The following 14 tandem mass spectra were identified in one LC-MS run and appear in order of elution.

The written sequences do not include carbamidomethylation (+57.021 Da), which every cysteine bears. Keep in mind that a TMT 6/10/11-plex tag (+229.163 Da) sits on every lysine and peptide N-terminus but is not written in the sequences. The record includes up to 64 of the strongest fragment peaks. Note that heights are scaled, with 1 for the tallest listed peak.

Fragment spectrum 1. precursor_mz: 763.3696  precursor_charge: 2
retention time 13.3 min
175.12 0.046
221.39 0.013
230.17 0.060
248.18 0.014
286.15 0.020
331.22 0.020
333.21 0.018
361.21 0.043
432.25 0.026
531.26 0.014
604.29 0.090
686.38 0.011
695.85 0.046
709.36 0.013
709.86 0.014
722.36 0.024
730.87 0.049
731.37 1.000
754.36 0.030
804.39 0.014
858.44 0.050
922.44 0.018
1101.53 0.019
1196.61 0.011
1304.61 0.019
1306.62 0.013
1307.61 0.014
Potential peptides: {"MAGDGM[Oxidation]NSTIQR": "very likely"}
Molecular formula: C57[13C]4H105N18[15N]O22S2; Mass error: +1.2 ppm; Backbone bonds with an ion: 4 of 11; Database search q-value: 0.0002; Source protein: Cell shape-determining protein MreB (mreB, A0A6P1ZIH9); Species: Oceanidesulfovibrio marinus; Order not fixed by the main ion series: G3-D4, G5-Q11
Assigned peaks:
175.12  y1
922.44  y8
361.21  b1
432.25  b2
604.29  b4
286.15  y2-NH3
858.44  y8-CH4SO
1101.53  y11-CH4SO
333.21  a1
731.37  p-CH4SO 2+
754.36  p-H2O 2+
230.17  intact tag

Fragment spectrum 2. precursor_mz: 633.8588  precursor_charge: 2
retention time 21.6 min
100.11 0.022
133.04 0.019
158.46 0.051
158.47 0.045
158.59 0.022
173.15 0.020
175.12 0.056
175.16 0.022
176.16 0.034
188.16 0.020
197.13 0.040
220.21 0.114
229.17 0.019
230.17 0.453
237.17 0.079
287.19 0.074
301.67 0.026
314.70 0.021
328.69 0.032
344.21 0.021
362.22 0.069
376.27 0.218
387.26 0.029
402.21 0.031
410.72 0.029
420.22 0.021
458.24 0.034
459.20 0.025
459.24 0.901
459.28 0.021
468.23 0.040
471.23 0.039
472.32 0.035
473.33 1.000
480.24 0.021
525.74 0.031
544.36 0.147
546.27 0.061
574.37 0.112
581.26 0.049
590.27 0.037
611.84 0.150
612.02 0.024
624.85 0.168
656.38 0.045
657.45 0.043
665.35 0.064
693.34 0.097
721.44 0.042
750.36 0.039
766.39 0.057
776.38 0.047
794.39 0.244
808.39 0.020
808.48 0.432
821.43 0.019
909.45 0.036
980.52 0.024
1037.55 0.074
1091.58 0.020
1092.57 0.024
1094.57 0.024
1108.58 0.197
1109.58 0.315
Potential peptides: {"GGDSFTPK": "near certain"}
Molecular formula: C51[13C]8H93N11[15N]2O17; Mass error: +0.7 ppm; Backbone bonds with an ion: 7 of 7; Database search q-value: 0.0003; Source protein: diguanylate cyclase (DQK91_20835, A0A6P1ZAX4); Species: Oceanidesulfovibrio marinus; Order not fixed by the main ion series: none
Assigned peaks:
376.27  y1
473.33  y2
574.37  y3
721.44  y4
808.48  y5
980.52  y7
287.19  b1
344.21  b2
459.24  b3
546.27  b4
693.34  b5
794.39  b6
776.38  b6-H2O
665.35  a5
766.39  a6
624.85  p-H2O 2+
230.17  intact tag

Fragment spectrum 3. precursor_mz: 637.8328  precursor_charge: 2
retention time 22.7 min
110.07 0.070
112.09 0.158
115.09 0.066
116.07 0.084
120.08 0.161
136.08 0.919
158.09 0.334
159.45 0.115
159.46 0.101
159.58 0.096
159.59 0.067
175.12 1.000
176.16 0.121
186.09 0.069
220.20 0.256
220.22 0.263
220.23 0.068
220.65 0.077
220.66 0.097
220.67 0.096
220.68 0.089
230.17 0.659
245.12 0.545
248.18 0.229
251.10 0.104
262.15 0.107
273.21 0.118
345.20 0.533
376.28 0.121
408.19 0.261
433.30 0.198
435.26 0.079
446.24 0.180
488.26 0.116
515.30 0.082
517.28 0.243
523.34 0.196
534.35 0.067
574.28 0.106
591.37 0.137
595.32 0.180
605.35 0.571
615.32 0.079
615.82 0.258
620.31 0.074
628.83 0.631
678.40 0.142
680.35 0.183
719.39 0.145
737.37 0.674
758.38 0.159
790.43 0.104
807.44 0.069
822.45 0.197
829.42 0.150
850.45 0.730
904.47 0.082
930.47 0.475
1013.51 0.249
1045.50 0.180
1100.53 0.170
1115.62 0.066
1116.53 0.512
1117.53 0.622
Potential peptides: {"DTAYGLYSR": "near certain"}
Molecular formula: C54[13C]4H88N13[15N]O18; Mass error: +0.4 ppm; Backbone bonds with an ion: 8 of 8; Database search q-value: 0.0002; Source protein: Autotransporter domain-containing protein (E8L03_19150, A0ABX6NLI6); Species: Oceanidesulfovibrio marinus; Order not fixed by the main ion series: none
Assigned peaks:
175.12  y1
262.15  y2
595.32  y5
758.38  y6
829.42  y7
930.47  y8
345.20  b1
446.24  b2
517.28  b3
680.35  b4
737.37  b5
850.45  b6
1013.51  b7
1100.53  b8
158.09  y1-NH3
245.12  y2-NH3
408.19  y3-NH3
822.45  a6
628.83  p-H2O 2+
251.10  int. YS
112.09  Imm-R-NH3
136.08  Imm-Y
230.17  intact tag

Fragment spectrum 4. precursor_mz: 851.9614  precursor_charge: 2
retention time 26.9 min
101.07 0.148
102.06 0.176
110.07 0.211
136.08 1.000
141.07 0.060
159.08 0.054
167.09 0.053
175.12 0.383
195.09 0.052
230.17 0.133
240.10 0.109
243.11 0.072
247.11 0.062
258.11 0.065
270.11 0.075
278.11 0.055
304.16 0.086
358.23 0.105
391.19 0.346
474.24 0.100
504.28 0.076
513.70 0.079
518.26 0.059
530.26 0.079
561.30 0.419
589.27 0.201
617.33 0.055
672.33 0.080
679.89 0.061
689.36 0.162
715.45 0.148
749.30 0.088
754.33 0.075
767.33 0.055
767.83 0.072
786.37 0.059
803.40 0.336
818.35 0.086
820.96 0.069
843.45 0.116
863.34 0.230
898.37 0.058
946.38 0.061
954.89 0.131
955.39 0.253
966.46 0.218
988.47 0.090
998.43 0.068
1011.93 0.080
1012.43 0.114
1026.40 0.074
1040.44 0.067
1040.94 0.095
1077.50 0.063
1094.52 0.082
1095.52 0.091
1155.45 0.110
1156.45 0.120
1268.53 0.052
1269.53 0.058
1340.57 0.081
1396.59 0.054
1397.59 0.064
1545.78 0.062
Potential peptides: {"QCVQQDAAVIVSR": "very likely"}
Molecular formula: C68[13C]4H124N21[15N]O23S; Mass error: +2.8 ppm; Backbone bonds with an ion: 5 of 12; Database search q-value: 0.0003; Order not fixed by the main ion series: Q4-D6, A7-S12
Assigned peaks:
175.12  y1
715.45  y7
358.23  b1
518.26  b2
617.33  b3
988.47  b6
843.45  p-NH3 2+
101.07  Imm-Q
230.17  intact tag

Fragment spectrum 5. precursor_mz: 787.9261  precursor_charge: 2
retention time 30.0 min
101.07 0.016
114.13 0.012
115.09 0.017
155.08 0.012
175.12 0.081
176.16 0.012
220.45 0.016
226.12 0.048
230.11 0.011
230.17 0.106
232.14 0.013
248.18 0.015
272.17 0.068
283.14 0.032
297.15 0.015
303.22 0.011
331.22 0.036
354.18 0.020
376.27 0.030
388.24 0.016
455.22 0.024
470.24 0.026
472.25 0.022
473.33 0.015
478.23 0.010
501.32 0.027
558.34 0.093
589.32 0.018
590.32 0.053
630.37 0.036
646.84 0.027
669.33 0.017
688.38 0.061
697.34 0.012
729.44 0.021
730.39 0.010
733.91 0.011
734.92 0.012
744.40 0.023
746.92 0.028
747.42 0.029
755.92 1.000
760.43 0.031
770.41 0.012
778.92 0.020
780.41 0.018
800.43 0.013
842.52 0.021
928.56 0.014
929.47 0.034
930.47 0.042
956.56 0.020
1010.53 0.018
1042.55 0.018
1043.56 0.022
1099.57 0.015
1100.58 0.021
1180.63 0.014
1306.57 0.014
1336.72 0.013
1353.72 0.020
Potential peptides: {"TGIEVLNM[Oxidation]PAER": "very likely"}
Molecular formula: C64[13C]4H116N17[15N]O22S; Mass error: +2.5 ppm; Backbone bonds with an ion: 9 of 11; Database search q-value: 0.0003; Source protein: siroheme decarboxylase (DQK91_00255, A0A6P1ZLL4); Species: Oceanidesulfovibrio marinus; Order not fixed by the main ion series: P9-E11
Assigned peaks:
175.12  y1
472.25  y4
331.22  b1
388.24  b2
501.32  b3
630.37  b4
729.44  b5
842.52  b6
956.56  b7
455.22  y4-NH3
669.33  y6-CH4SO
1010.53  y9-CH4SO
1180.63  y11-CH4SO
1336.72  b11-CH4SO
303.22  a1
473.33  a3
928.56  a7
755.92  p-CH4SO 2+
778.92  p-H2O 2+
230.17  intact tag

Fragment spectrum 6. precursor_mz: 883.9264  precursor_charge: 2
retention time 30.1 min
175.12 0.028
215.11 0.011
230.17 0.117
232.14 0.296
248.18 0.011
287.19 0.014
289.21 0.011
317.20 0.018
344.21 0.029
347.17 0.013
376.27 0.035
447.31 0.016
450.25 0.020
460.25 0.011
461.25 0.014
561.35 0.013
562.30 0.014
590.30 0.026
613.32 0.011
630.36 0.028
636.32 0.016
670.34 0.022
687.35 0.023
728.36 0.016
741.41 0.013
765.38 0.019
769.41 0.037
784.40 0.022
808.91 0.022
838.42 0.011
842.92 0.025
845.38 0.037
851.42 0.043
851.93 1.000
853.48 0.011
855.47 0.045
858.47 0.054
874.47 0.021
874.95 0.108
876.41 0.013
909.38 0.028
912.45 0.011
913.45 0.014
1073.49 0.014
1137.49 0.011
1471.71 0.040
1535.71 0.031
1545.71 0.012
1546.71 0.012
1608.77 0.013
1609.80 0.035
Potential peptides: {"SGSEM[Oxidation]GDVEAVLDGR": "near certain"}
Molecular formula: C68[13C]4H120N19[15N]O29S; Mass error: +1.5 ppm; Backbone bonds with an ion: 9 of 14; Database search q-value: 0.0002; Source protein: Peptide chain release factor 2 (prfB, A0A6P1ZCF1); Species: Oceanidesulfovibrio marinus; Order not fixed by the main ion series: G2-S3, M5-D7, V8-E9, A10-V11
Assigned peaks:
175.12  y1
232.14  y2
347.17  y3
460.25  y4
630.36  y6
858.47  y8
317.20  b1
461.25  b3
590.30  b4
909.38  b7
1137.49  b9
1535.71  b13
215.11  y2-NH3
845.38  b7-CH4SO
1073.49  b9-CH4SO
1471.71  b13-CH4SO
289.21  a1
562.30  a4
851.93  p-CH4SO 2+
230.17  intact tag

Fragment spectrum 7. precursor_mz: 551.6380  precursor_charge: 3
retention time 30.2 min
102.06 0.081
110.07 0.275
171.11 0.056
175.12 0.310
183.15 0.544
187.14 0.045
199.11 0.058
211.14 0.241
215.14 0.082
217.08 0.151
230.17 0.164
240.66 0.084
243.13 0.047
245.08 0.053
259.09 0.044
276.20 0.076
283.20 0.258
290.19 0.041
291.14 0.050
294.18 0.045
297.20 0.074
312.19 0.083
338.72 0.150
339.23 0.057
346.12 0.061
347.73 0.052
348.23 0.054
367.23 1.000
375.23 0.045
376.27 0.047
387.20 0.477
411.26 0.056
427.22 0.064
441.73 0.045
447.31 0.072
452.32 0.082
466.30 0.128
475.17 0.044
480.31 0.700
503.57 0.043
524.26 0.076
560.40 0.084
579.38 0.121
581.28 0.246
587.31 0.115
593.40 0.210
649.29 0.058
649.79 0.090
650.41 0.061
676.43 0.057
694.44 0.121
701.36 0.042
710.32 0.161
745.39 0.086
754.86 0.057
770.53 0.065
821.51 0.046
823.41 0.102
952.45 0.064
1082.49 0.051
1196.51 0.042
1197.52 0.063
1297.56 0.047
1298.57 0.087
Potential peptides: {"HVIIEMNPDTVR": "near certain"}
Molecular formula: C69[13C]4H122N19[15N]O21S; Mass error: +0.2 ppm; Backbone bonds with an ion: 8 of 11; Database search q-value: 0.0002; Order not fixed by the main ion series: I4-E5, P8-D9, T10-V11
Assigned peaks:
175.12  y1
375.23  y3
587.31  y5
701.36  y6
367.23  b1
466.30  b2
579.38  b3
290.19  b3 2+
821.51  b5
411.26  b5 2+
339.23  a1
102.06  Imm-E
110.07  Imm-H
230.17  intact tag
Further peaks fit a co-eluting peptide: HIITPLTDEELEGHPDR, 4+, precursor 551.04. Ions: y3 387.20, b2 480.31, y4 524.26, y5 581.28, b3 593.40, b4 694.44, y6 710.32, y7 823.41, y8 952.45, y10 1196.51, y11 1297.56

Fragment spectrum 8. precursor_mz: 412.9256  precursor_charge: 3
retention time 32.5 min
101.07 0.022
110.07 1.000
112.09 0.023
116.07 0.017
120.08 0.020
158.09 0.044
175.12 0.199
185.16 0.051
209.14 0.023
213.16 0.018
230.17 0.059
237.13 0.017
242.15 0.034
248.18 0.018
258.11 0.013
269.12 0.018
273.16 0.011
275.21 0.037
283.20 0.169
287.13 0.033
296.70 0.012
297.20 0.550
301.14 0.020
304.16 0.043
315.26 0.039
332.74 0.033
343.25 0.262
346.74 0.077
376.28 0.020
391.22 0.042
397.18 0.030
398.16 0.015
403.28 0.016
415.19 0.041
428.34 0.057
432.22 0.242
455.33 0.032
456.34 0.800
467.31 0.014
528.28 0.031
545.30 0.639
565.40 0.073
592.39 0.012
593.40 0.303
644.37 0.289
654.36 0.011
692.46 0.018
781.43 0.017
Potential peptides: {"LLHVLQER": "near certain"}
Molecular formula: C53[13C]4H98N15[15N]O14; Mass error: -0.3 ppm; Backbone bonds with an ion: 7 of 7; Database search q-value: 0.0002; Order not fixed by the main ion series: none
Assigned peaks:
175.12  y1
304.16  y2
432.22  y3
545.30  y4
273.16  y4 2+
644.37  y5
781.43  y6
391.22  y6 2+
343.25  b1
456.34  b2
593.40  b3
297.20  b3 2+
692.46  b4
346.74  b4 2+
403.28  b5 2+
467.31  b6 2+
158.09  y1-NH3
287.13  y2-NH3
415.19  y3-NH3
528.28  y4-NH3
315.26  a1
428.34  a2
565.40  a3
185.16  int. VL-CO
209.14  int. HV-CO
213.16  int. VL
237.13  int. HV
242.15  int. LQ
258.11  int. QE
101.07  Imm-Q
110.07  Imm-H
112.09  Imm-R-NH3
230.17  intact tag

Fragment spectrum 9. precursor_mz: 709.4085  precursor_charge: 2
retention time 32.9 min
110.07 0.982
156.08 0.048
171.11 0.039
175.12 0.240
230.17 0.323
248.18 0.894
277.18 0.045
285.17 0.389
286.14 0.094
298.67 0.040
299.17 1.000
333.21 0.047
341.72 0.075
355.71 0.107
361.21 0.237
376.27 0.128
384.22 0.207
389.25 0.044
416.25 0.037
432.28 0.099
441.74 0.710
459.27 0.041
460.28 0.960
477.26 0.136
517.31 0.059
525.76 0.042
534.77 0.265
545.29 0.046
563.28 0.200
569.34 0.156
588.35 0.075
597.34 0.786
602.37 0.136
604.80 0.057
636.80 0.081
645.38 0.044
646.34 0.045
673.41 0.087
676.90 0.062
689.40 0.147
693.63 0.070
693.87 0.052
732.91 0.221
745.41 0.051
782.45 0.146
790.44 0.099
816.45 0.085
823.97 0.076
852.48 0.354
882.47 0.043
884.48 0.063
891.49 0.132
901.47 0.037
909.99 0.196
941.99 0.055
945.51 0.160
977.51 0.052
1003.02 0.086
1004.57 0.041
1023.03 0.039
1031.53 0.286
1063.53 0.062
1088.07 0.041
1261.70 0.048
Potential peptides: {"WETVAPEK": "very likely"}
Molecular formula: C60[13C]8H106N12[15N]2O18; Mass error: +0.4 ppm; Backbone bonds with an ion: 6 of 7; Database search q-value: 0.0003; Order not fixed by the main ion series: P6-E7
Assigned peaks:
376.27  y1
602.37  y3
673.41  y4
416.25  b1
545.29  b2
646.34  b3
745.41  b4
816.45  b5
230.17  intact tag

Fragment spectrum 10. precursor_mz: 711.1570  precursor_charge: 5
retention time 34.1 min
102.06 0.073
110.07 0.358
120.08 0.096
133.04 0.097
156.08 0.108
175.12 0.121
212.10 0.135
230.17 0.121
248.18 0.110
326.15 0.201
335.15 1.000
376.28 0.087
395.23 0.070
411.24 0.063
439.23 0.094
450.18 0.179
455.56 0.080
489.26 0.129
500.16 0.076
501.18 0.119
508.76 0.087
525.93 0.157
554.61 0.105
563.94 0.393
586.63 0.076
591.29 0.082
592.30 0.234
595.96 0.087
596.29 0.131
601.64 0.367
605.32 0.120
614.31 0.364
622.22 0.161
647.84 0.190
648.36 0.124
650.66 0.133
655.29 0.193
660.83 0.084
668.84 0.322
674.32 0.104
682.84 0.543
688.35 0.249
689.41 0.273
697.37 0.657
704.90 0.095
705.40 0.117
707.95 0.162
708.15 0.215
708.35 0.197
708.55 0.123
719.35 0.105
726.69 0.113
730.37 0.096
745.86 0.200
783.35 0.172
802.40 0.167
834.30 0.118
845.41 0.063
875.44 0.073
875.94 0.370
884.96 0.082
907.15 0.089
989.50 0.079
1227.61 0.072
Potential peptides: {"RLCENNPNHPNNIFIDAIKPDGDNCR": "very likely"}
Molecular formula: C144[13C]8H241N45[15N]2O47S2; Mass error: -2.2 ppm; Backbone bonds with an ion: 12 of 25; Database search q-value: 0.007; Source protein: Adenylate kinase (adk, A0A6P1ZIH6); Species: Oceanidesulfovibrio marinus; Order not fixed by the main ion series: R1-N6, P7-N8, P10-N11, A17-K19, P20-N24
Assigned peaks:
175.12  y1
335.15  y2
875.44  y13 2+
508.76  b6 2+
1227.61  b8
614.31  b8 2+
682.84  b9 2+
455.56  b9 3+
525.93  b11 3+
845.41  b12 2+
563.94  b12 3+
601.64  b13 3+
650.66  b14 3+
688.35  b15 3+
726.69  b16 3+
907.15  b19 3+
674.32  b9-NH3 2+
326.15  int. NNP
439.23  int. PNNI
102.06  Imm-E
110.07  Imm-H
120.08  Imm-F
133.04  Imm-C(cam)
230.17  intact tag

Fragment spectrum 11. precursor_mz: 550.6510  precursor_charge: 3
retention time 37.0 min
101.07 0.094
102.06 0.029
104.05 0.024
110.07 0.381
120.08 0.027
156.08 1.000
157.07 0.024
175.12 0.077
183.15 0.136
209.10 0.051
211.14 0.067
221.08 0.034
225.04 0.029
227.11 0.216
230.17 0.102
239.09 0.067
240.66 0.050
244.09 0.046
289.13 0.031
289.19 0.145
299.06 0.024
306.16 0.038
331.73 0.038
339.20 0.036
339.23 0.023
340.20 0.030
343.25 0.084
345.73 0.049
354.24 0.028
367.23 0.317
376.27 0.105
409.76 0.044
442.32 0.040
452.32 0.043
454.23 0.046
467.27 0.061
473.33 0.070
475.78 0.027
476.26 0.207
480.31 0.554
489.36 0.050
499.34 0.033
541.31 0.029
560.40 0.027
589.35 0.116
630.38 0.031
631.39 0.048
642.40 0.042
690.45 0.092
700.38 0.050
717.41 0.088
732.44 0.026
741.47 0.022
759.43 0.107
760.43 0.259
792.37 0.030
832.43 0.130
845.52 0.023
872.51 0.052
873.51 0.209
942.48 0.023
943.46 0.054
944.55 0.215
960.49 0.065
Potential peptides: {"HIPLQDQLGIMR": "near certain"}
Molecular formula: C70[13C]4H125N20[15N]O19S; Mass error: +1.6 ppm; Backbone bonds with an ion: 10 of 11; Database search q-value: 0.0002; Source protein: succinate dehydrogenase (DQK91_21635, A0A6P1ZE78); Species: Oceanidesulfovibrio marinus; Order not fixed by the main ion series: G9-I10
Assigned peaks:
175.12  y1
306.16  y2
476.26  y4
589.35  y5
717.41  y6
832.43  y7
960.49  y8
367.23  b1
480.31  b2
240.66  b2 2+
289.19  b3 2+
690.45  b4
345.73  b4 2+
409.76  b5 2+
467.27  b6 2+
289.13  y2-NH3
700.38  y6-NH3
942.48  y8-H2O
943.46  y8-NH3
339.23  a1
452.32  a2
183.15  int. IP-CO
211.14  int. IP
244.09  int. QD
339.20  int. PLQ
454.23  int. PLQD
101.07  Imm-Q
104.05  Imm-M
110.07  Imm-H
230.17  intact tag

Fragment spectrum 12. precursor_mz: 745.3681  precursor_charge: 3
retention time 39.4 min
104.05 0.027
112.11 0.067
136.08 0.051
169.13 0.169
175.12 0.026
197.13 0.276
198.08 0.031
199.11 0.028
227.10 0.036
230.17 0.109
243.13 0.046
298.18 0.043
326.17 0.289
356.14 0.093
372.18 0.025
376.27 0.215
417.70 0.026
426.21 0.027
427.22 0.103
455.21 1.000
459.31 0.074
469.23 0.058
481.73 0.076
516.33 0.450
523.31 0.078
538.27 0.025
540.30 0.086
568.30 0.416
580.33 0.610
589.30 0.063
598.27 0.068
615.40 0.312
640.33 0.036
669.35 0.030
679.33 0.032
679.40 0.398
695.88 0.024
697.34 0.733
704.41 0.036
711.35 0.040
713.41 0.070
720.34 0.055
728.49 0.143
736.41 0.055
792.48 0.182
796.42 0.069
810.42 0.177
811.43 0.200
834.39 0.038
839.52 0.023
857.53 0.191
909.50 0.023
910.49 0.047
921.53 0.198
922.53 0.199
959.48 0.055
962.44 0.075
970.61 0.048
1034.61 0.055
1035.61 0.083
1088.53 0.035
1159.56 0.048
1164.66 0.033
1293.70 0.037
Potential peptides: {"TEEMNQLAEYGVAAHWR": "very likely"}
Molecular formula: C95[13C]4H149N26[15N]O30S; Mass error: +1.6 ppm; Backbone bonds with an ion: 10 of 16; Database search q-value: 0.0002; Source protein: Bifunctional (P)ppGpp synthetase/guanosine-3',5'-bis(Diphosphate) 3'-pyrophosphohydrolase (DQK91_13340, A0A6P1ZEZ1); Species: Oceanidesulfovibrio marinus; Order not fixed by the main ion series: T1-E3, G11-V12, A13-W16
Assigned peaks:
175.12  y1
640.33  y5
796.42  y7
959.48  y8
1088.53  y9
1159.56  y10
589.30  b3
720.34  b4
834.39  b5
962.44  b6
104.05  Imm-M
136.08  Imm-Y
230.17  intact tag

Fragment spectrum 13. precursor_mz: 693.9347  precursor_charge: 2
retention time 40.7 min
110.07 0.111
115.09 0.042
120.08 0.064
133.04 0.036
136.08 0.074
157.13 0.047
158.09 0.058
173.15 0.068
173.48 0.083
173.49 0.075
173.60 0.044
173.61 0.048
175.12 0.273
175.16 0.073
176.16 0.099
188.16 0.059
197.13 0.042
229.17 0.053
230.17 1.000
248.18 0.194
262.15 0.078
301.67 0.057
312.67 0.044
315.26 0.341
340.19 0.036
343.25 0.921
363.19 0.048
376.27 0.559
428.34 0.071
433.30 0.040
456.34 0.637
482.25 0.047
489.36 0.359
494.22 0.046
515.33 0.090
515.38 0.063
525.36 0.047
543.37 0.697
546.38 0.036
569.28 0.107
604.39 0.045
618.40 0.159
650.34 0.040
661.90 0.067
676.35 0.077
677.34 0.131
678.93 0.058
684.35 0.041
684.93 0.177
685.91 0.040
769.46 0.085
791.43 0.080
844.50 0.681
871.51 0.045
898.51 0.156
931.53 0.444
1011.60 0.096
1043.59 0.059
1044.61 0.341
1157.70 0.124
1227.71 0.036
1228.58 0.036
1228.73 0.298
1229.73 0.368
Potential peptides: {"LLSPEEIK": "near certain"}
Molecular formula: C58[13C]8H113N11[15N]2O18; Mass error: +0.9 ppm; Backbone bonds with an ion: 6 of 7; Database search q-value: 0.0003; Source protein: ATP-dependent Clp protease ATP-binding subunit ClpX (clpX, A0A6P1ZF81); Species: Oceanidesulfovibrio marinus; Order not fixed by the main ion series: P4-E5
Assigned peaks:
376.27  y1
489.36  y2
618.40  y3
844.50  y5
931.53  y6
1044.61  y7
343.25  b1
456.34  b2
543.37  b3
769.46  b5
898.51  b6
1011.60  b7
525.36  b3-H2O
315.26  a1
428.34  a2
515.38  a3
684.93  p-H2O 2+
230.17  intact tag

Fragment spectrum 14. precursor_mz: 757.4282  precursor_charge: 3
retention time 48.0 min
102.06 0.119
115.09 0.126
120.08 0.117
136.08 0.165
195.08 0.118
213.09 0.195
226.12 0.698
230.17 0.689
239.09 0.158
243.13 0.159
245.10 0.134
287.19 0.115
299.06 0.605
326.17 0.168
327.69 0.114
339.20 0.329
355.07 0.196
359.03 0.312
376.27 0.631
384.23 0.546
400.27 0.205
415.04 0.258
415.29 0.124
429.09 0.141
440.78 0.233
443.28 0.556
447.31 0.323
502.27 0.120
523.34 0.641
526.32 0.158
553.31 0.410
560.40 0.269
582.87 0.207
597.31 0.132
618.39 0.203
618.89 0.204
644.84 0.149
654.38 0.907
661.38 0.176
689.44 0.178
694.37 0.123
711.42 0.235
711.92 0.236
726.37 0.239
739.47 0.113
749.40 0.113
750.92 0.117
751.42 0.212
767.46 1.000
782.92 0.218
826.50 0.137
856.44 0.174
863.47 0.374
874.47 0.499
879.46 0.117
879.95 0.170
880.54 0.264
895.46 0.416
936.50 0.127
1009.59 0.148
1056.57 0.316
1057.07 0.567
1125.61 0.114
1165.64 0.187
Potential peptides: {"GILGYSERPLVSMDFK": "near certain"}
Molecular formula: C98[13C]8H170N22[15N]2O28S; Mass error: +3.6 ppm; Backbone bonds with an ion: 9 of 15; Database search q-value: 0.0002; Source protein: Glyceraldehyde-3-phosphate dehydrogenase (gap, A0A6P1ZJK8); Species: Oceanidesulfovibrio marinus; Order not fixed by the main ion series: G4-E7, P9-V11, M13-D14
Assigned peaks:
376.27  y1
523.34  y2
856.44  y5
1165.64  y8
661.38  y9 2+
879.46  y13 2+
287.19  b1
400.27  b2
553.31  b8 2+
751.42  b12 2+
874.47  b14 2+
102.06  Imm-E
120.08  Imm-F
136.08  Imm-Y
230.17  intact tag

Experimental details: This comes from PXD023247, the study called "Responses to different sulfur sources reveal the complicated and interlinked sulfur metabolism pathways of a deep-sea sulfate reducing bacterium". The sample analysed here came from Oceanidesulfovibrio marinus. Recorded for this sample: run type: fraction series; strain: CS1; material: cells. The digestion used trypsin. The instrument was Q Exactive Plus, and the fragmentation method was HCD.